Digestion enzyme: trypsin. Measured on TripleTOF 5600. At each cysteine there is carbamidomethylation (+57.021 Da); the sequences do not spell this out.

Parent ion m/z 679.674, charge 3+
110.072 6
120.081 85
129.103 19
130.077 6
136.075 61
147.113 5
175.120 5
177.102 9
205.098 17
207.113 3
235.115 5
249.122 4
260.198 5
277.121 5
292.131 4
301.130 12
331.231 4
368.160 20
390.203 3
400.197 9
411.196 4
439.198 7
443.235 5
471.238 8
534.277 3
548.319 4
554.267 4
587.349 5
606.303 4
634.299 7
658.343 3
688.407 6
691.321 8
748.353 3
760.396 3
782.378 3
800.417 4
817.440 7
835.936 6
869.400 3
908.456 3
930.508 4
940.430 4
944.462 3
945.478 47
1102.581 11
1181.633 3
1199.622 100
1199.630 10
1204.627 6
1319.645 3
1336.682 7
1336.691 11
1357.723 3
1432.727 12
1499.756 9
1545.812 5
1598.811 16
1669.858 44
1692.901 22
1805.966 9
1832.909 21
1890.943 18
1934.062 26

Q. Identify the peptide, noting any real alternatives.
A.
  FGYAVYHPGVEETANAALK (secure)

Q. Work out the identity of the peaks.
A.
- y1, 147.11
- y2, 260.20
- y3, 331.23
- y6, 587.35
- y7, 688.41
- y8, 817.44
- y11, 1102.58
- y12, 1199.63
- y13, 1336.68
- y14, 1499.76
- y15, 1598.81
- y16, 1669.86
- y17, 1832.91
- y18++, 945.48
- b2, 205.10
- b3, 368.16
- b4, 439.20
- y1-H2O, 129.10
- y8-NH3, 800.42
- y12-H2O, 1181.63
- y13-NH3, 1319.65
- y17-NH3++, 908.46
- a2, 177.10
- internal GYA, 292.13
- internal YH, 301.13
- internal VYH, 400.20
- internal AVYH, 471.24
- imm. H, 110.07
- imm. F, 120.08
- imm. Y, 136.08

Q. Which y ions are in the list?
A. y1, y2, y3, y6, y7, y8, y11, y12, y13, y14, y15, y16, y17 and y18.

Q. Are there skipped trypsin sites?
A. The peptide contains none.